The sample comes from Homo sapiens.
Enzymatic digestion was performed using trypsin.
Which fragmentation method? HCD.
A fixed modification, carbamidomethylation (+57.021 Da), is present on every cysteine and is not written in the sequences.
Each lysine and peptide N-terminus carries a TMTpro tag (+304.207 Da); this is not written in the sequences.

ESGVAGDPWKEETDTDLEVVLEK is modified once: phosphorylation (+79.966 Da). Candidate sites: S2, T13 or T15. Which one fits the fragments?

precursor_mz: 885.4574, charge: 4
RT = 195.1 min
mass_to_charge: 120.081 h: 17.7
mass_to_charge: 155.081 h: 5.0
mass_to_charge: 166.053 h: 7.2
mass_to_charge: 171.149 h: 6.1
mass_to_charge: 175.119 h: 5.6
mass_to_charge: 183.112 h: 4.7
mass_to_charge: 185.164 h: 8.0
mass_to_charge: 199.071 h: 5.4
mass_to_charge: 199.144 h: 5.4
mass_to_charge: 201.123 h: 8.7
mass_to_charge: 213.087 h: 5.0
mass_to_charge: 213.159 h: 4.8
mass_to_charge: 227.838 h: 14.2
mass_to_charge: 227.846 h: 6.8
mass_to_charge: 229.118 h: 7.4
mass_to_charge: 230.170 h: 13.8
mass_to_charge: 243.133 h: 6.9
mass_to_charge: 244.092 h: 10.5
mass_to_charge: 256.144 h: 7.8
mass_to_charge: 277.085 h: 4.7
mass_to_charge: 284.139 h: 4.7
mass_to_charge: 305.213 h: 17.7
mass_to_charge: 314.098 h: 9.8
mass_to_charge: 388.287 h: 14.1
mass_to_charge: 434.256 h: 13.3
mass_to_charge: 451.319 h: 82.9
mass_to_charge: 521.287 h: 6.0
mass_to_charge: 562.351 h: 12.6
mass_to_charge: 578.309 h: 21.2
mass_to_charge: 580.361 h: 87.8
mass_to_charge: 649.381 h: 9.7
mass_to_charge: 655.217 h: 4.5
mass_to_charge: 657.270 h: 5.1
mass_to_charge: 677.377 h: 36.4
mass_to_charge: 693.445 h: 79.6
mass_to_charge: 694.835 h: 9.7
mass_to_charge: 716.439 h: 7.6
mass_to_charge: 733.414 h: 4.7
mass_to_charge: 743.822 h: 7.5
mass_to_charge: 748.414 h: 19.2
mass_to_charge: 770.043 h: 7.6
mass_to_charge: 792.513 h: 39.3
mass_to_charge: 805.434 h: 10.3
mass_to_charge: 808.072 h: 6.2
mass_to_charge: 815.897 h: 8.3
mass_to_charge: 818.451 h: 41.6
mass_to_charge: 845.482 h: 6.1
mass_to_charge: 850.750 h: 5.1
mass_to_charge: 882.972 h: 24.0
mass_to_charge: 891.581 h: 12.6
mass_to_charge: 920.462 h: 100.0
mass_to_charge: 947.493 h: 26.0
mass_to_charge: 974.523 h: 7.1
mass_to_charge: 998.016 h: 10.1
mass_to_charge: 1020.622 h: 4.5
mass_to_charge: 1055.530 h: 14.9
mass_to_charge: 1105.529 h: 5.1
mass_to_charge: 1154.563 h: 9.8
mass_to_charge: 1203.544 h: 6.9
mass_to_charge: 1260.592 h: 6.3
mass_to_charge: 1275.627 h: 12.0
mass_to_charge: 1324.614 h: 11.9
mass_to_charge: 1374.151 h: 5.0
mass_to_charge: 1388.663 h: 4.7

The assignment to T15 agrees with b13++ at 998.016 and b14++ at 1055.530, while the assignment to T13 does not. Judged by b4+ at 677.377, b10++ at 818.451 and b7+ at 920.462, the fit is to T15 and not to S2. site: T15 | peptide: ESGVAGDPWKEETDT(+79.97)DLEVVLEK.

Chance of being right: 0.90
Could also be: ESGVAGDPWKEET(+79.97)DTDLEVVLEK, probability 0.05
Interpreted peaks (first sequence):
| m/z | ion |
|---|---|
| 451.319 | y1+ |
| 580.361 | y2+ |
| 693.445 | y3+ |
| 792.513 | y4+ |
| 891.581 | y5+ |
| 1020.622 | y6+ |
| 434.256 | b1+ |
| 521.287 | b2+ |
| 578.309 | b3+ |
| 677.377 | b4+ |
| 748.414 | b5+ |
| 805.434 | b6+ |
| 920.462 | b7+ |
| 818.451 | b10++ |
| 882.972 | b11++ |
| 947.493 | b12++ |
| 998.016 | b13++ |
| 1055.530 | b14++ |
| 1203.544 | b16++ |
| 1324.614 | b18++ |
| 1374.151 | b19++ |
| 562.351 | y2-H2O+ |
| 1154.563 | b16-H3PO4++ |
| 1275.627 | b18-H3PO4++ |
| 649.381 | a4+ |
| 171.149 | int. VV-CO |
| 185.164 | int. VL-CO |
| 199.144 | int. VV |
| 201.123 | int. DL-CO |
| 213.087 | int. DP |
| 213.159 | int. VL |
| 229.118 | int. DL |
| 243.133 | int. LE |
| 244.092 | int. AGD |
| 256.144 | int. PW-CO |
| 284.139 | int. PW |
| 716.439 | int. PWK |
| 845.482 | int. PWKE |
| 974.523 | int. PWKEE |
| 305.213 | cleaved tag |